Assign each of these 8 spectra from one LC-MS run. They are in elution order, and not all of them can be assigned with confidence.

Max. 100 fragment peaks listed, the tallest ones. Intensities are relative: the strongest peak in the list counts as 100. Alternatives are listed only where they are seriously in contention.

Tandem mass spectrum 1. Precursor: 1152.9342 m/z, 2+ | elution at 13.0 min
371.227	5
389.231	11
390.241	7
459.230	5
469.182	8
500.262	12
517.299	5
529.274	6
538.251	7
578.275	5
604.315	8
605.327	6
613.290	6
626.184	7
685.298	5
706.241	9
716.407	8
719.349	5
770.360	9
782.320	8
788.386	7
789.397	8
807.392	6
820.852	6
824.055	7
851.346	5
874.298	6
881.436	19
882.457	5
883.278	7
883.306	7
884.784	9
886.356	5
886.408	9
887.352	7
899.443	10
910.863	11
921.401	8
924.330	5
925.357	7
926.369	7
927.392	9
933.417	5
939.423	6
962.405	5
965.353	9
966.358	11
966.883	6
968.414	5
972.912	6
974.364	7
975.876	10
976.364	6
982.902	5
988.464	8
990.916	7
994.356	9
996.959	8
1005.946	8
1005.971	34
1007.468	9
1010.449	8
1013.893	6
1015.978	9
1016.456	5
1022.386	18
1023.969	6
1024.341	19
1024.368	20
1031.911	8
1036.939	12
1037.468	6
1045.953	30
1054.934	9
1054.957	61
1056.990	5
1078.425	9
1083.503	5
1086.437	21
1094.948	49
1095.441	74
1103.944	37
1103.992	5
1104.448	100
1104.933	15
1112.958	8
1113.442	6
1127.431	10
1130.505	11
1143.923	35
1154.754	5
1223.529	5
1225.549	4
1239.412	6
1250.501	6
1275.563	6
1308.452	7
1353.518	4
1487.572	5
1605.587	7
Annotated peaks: 517.299 y4, 719.349 y6 +DS, 886.356 y7 +S[+79.9663], 1239.412 y10 +DS[+79.9663]A, 1024.368 y18 2+, 613.290 b6, 899.443 b9 +GTK, 371.227 y3-H2O, 500.262 y4-NH3, 788.386 y7-H3PO4, 1308.452 y11-H3PO4, 881.436 b9-H2O, 1083.503 b11-H3PO4, 1250.501 b12-H3PO4, 974.364 b18-H3PO4 2+, 1103.944 precursor-H3PO4 2+, 1143.923 precursor-H2O 2+
Call: EKPNSGGTKS[+79.9663]DS[+79.9663]AS[+79.9663]DSQEIK
Confidence in the match: 75%
Runners-up: EKPNSGGTKS[+79.9663]DS[+79.9663]ASDS[+79.9663]QEIK 15%
Localization is not certain.

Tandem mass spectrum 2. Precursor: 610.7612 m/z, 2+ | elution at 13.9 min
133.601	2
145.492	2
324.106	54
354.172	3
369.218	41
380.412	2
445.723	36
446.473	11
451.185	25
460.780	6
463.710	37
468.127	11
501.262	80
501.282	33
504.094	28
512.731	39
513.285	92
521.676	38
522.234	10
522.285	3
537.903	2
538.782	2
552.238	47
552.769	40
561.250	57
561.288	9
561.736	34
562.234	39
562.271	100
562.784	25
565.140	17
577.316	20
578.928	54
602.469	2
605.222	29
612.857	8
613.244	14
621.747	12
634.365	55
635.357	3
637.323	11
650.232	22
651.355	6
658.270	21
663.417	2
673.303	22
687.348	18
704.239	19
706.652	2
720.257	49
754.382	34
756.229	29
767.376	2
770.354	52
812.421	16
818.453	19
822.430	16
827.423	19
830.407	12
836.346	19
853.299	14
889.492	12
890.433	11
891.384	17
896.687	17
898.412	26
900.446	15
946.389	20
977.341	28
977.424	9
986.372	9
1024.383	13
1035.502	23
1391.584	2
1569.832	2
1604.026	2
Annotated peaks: 501.262 y4, 673.303 y6 +GD, 770.354 y7 +P, 1024.383 y9 +SS[+79.9663], 562.234 y10 2+ +V, 605.222 b6, 720.257 b7 +D, 463.710 y9-H3PO4 2+
Call: PVSS[+79.9663]PGDPEQK
Confidence in the match: 55%
Runners-up: PVS[+79.9663]SPGDPEQK 40%
Localization is not certain.

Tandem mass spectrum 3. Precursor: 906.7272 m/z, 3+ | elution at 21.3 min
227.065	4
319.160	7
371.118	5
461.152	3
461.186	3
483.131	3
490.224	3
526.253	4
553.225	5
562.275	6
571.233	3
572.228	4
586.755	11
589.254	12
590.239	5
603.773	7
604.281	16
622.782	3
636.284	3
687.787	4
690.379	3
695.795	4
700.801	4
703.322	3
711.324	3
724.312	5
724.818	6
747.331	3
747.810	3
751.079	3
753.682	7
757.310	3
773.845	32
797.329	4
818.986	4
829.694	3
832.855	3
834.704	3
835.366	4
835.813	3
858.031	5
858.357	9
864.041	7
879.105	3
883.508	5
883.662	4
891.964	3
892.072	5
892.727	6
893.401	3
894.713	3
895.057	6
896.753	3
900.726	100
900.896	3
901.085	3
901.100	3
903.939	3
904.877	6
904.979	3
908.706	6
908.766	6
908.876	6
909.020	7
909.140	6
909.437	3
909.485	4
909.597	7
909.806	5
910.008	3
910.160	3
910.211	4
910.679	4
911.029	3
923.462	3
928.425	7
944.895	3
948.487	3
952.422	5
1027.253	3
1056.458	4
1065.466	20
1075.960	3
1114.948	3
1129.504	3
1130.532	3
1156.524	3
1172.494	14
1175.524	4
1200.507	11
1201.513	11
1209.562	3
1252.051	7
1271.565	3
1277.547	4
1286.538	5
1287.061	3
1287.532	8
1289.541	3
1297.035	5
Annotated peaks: 319.160 y3 +GDK, 562.275 y5 +KD, 690.379 y6 +K, 603.773 y10 2+, 695.795 y12 2+ +S[-18.0106]D, 724.312 y13 2+ +G, 773.845 y14 2+ +V, 952.422 y17 2+ +IED, 1065.466 y19 2+ +PE, 1129.504 y20 2+ +K, 834.704 y22 3+ +ED, 461.152 b4, 589.254 b5 +K, 928.425 b8 +PEI, 1172.494 b10 +ED, 586.755 b10 2+, 1271.565 b11 +V, 636.284 b11 2+, 1200.507 b21 2+, 1286.538 b23 2+ +GD, 1056.458 y19-H2O 2+, 571.233 b5-H2O, 572.228 b5-NH3, 797.329 b7-H2O, 747.810 b14-H2O 2+, 1277.547 b23-H2O 2+, 900.726 precursor-H2O 3+, 371.118 int GS[-18.0106]DE, 724.818 y13 2+ isotope
Call: ESEDKPEIEDVGS[-18.0106]DEEEEKKDGDK
Confidence in the match: 65%
Runners-up: ESEDKPEIEDVGSD[-18.0106]EEEEKKDGDK 15%
Localization is not certain.

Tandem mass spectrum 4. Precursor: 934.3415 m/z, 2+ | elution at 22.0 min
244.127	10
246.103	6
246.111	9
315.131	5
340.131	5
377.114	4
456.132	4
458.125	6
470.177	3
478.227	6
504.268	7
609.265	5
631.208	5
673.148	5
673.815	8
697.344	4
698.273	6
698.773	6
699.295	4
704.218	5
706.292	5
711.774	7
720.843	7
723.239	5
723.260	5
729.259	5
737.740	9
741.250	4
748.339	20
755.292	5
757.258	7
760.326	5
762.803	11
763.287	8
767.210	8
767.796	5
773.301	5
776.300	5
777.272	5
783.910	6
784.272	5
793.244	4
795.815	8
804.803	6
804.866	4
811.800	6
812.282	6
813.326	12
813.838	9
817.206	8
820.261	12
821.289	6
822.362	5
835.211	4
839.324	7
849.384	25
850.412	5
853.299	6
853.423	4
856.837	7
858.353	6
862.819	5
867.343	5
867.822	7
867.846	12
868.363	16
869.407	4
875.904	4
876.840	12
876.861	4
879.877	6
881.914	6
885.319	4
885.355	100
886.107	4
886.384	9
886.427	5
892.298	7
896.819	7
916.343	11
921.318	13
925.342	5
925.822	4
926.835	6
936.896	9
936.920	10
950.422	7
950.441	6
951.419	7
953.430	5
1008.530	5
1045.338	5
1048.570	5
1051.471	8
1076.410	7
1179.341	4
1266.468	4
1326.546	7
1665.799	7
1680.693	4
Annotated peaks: 504.268 y4, 748.339 y6 +ED, 849.384 y7 +T, 950.422 y8 +T, 1051.471 y9 +T, 1326.546 y11 +C[+57.0215]N[+0.9840], 811.800 y13 2+ +ES[+79.9663], 246.111 b3 +GST, 817.206 b7, 698.273 y12-H3PO4 2+, 762.803 y13-H3PO4 2+, 813.326 y14-H3PO4 2+, 853.299 y14-H2O 2+, 856.837 y15-H3PO4 2+, 896.819 y15-H2O 2+, 921.318 b9-H3PO4, 1266.468 b12-H3PO4, 885.355 precursor-H3PO4 2+, 925.342 precursor-H2O 2+, 925.822 precursor-NH3 2+, 377.114 int C[+57.0215]N[+0.9840]T, 698.773 y12-H3PO4 2+ isotope, 951.419 y8 isotope
Call: GSTES[+79.9663]C[+57.0215]N[+0.9840]TTTEDEDLK
Confidence in the match: 65%

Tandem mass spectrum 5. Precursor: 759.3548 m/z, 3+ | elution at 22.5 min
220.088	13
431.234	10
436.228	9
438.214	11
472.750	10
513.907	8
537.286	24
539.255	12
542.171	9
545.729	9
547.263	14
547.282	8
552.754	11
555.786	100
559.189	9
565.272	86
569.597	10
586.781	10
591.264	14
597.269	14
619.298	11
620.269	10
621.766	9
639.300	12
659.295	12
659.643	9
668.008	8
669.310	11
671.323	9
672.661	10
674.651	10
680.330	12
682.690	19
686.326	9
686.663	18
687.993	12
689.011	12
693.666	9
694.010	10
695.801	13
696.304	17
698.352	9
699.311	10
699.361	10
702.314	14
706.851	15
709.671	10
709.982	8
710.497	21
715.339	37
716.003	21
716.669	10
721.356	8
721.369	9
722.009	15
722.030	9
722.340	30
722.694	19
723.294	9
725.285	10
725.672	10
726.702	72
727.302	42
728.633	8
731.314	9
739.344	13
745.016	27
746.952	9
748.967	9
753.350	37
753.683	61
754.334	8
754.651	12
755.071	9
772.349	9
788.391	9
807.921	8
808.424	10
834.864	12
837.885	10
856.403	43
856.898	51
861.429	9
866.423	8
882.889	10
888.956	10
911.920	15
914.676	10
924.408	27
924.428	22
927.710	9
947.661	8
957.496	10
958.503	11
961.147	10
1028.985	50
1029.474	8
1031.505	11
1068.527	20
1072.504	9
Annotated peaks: 1068.527 y10, 856.403 y16 2+, 659.643 y18 3+ +HQ, 725.672 y20 3+ +PT, 565.272 b5, 1028.985 b19 2+, 1072.504 b20 2+ +S, 911.920 y17-NH3 2+, 547.263 b5-H2O, 555.786 b11-H3PO4 2+, 726.702 precursor-H3PO4 3+, 753.350 precursor-H2O 3+, 753.683 precursor-NH3 3+, 639.300 int PGRPAC[+57.0215], 856.898 y16 2+ isotope
Call: TPTHQPPKPGS[+79.9663]PGRPAC[+57.0215]PLSN
Confidence in the match: 55%

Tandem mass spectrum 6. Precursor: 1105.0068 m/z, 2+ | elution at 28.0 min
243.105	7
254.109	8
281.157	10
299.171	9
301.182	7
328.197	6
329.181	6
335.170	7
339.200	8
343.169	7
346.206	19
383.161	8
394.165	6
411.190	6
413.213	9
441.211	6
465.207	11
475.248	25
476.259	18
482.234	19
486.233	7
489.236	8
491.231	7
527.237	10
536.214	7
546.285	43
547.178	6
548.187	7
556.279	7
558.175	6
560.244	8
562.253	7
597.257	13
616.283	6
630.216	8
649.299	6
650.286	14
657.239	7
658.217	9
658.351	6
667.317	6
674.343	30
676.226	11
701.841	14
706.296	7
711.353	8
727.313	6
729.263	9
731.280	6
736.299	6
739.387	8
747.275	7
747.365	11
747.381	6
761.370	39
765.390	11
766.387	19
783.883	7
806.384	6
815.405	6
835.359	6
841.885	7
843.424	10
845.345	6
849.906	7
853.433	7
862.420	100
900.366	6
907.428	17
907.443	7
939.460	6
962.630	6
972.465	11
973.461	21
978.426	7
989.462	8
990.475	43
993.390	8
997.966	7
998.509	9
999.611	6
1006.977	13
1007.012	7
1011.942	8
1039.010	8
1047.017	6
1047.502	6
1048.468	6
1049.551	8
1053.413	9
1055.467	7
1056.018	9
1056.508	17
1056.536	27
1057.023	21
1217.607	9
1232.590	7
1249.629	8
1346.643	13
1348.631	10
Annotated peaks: 346.206 y3 +QAK, 475.248 y4 +E, 546.285 y5 +A, 674.343 y6 +Q, 761.370 y7 +S, 862.420 y8 +T, 990.475 y9 +Q, 1217.607 y11 +NI, 1346.643 y12 +E, 815.405 y15 2+ +PSV, 1055.467 y19 2+, 299.171 b3 +VAQ, 413.213 b4 +N, 328.197 y3-H2O, 329.181 y3-NH3, 972.465 y9-H2O, 973.461 y9-NH3, 849.906 y16-H3PO4 2+, 281.157 b3-H2O, 482.234 b5-H3PO4, 765.390 b8-H3PO4, 845.345 b8-H2O, 1056.018 precursor-H3PO4 2+, 243.105 int QN
Call: VAQNS[+79.9663]PSVENIQTSQAEQAK
Confidence in the match: 98%

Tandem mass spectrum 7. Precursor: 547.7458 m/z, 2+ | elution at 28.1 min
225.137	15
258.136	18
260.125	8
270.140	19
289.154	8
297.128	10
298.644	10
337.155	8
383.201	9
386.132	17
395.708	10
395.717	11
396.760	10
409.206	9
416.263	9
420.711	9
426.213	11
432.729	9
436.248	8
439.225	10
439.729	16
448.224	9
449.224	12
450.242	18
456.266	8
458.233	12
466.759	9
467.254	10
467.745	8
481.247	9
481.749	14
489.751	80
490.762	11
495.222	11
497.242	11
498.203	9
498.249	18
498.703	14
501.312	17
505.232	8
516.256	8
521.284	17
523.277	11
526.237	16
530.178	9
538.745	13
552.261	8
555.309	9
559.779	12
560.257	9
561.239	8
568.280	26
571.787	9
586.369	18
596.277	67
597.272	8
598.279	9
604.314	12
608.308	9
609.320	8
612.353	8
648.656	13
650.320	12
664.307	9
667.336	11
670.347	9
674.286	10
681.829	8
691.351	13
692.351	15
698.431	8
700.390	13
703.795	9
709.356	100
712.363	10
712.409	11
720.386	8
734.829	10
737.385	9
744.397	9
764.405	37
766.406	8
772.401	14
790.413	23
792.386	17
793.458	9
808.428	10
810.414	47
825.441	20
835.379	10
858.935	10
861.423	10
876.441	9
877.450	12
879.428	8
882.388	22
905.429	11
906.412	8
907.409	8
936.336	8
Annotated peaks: 386.132 y3 +TS[+79.9663]V, 835.379 y7, 906.412 y8 +A, 260.125 b3 +TSA, 596.277 b6 +QHA, 298.644 b6 2+, 709.356 b7 +L, 810.414 b8 +T, 737.385 y7-H3PO4, 808.428 y8-H3PO4, 691.351 b7-H2O, 879.428 b9-H3PO4, 538.745 precursor-H2O 2+, 907.409 y8 isotope
Call: TSAQHALTS[+79.9663]V
Confidence in the match: 95%

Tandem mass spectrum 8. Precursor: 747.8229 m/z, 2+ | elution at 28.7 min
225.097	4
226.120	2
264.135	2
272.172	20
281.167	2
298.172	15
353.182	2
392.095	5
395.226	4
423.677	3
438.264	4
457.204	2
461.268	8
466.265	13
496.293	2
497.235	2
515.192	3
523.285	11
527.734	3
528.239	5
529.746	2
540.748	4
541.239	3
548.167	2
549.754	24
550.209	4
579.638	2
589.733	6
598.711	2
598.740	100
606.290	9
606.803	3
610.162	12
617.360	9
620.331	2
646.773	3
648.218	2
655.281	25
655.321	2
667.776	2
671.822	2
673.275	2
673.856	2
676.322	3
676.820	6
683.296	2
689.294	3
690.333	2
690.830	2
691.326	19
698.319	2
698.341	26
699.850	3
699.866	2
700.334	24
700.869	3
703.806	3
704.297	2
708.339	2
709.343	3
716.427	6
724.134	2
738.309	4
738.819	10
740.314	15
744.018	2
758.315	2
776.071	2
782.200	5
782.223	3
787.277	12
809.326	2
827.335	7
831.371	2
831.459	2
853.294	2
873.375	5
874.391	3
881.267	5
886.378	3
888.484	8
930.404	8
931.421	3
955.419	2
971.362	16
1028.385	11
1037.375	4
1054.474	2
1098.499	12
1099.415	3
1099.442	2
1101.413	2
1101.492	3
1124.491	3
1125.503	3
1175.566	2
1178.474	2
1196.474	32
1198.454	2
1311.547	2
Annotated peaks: 272.172 y2 +PR, 787.277 y6, 971.362 y8 +PS, 1028.385 y9 +G, 1099.415 y10 +A, 550.209 y10 2+, 1196.474 y11 +P, 598.740 y11 2+, 655.281 y12 2+ +L, 703.806 y13 2+ +P, 298.172 b3 +SPL, 395.226 b4 +P, 466.265 b5 +A, 523.285 b6 +G, 620.331 b7 +P, 689.294 y6-H3PO4, 873.375 y8-H3PO4, 930.404 y9-H3PO4, 1098.499 y11-H3PO4, 1178.474 y11-H2O, 549.754 y11-H3PO4 2+, 589.733 y11-H2O 2+, 606.290 y12-H3PO4 2+, 646.773 y12-NH3 2+, 1124.491 b12-H3PO4, 698.341 precursor-H3PO4 2+, 738.309 precursor-H2O 2+, 738.819 precursor-NH3 2+, 497.235 int PAGPSS, 1125.503 b12-H3PO4 isotope
Call: SPLPAGPSSC[+57.0215]TS[+79.9663]PR selected as M+1
Confidence in the match: 85%
Runners-up: SPLPAGPSS[+79.9663]C[+57.0215]TSPR selected as M+1 5%
Localization is not certain.

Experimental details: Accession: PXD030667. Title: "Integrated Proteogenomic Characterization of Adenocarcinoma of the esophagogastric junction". Taxon: Homo sapiens. Proteogenomic study of adenocarcinoma of the esophagogastric junction (AEG), profiling the proteome and phosphoproteome of tumor tissues and paired normal adjacent tissues from 103 untreated patients. Tumor versus normal differences and proteomic subtypes of tumors were examined. Digestion protease: trypsin. Analysis was carried out on autoflex.